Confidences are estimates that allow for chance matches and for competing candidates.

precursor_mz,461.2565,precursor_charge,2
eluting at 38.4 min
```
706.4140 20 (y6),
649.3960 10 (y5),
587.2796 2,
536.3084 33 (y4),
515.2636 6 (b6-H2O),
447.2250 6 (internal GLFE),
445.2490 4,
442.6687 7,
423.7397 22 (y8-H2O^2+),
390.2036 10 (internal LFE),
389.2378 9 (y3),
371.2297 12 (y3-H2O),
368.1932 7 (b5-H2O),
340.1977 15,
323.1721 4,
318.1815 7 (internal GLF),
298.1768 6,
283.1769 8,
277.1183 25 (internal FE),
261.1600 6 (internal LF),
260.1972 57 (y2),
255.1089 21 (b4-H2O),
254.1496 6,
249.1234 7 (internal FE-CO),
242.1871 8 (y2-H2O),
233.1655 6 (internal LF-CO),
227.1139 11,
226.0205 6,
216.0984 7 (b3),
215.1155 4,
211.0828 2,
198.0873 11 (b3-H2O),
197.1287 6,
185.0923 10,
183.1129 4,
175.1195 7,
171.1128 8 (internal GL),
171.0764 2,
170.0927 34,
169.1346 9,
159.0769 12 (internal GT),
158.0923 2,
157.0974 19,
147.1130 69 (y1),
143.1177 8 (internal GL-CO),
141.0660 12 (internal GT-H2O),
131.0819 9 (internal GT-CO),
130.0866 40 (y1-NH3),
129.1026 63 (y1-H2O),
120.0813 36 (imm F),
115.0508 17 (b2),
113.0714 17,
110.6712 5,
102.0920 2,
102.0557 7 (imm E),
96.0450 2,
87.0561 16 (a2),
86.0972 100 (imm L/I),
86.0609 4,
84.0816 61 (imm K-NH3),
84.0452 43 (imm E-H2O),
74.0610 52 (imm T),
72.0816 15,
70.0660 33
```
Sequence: GGTGLFELK - confident
Chemical formula: C42H68N10O13 | Calculated monoisotopic mass: 920.4967 Da | Precursor error: +1.9 ppm | Cleavages seen: 7 of 8 | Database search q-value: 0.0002 | Protein match: DNA-directed RNA polymerase I subunit RPA1 (POLR1A, O95602) | Residues: 1708-1716 | Taxon: Homo sapiens | Residues the ladder does not order: none

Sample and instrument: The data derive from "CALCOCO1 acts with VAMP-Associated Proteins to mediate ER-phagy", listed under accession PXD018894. The sample was sourced from Homo sapiens. Recorded for this sample: strain: Flp-In T-REx HEK293; material: cell lysate; genotype: stable expression of EGFP-CALCOCO1; treatment: bait: EGFP-CALCOCO1; extract: GFP immunoprecipitate. Enzyme used for proteolysis: trypsin. Instrument and fragmentation method: Q Exactive, HCD.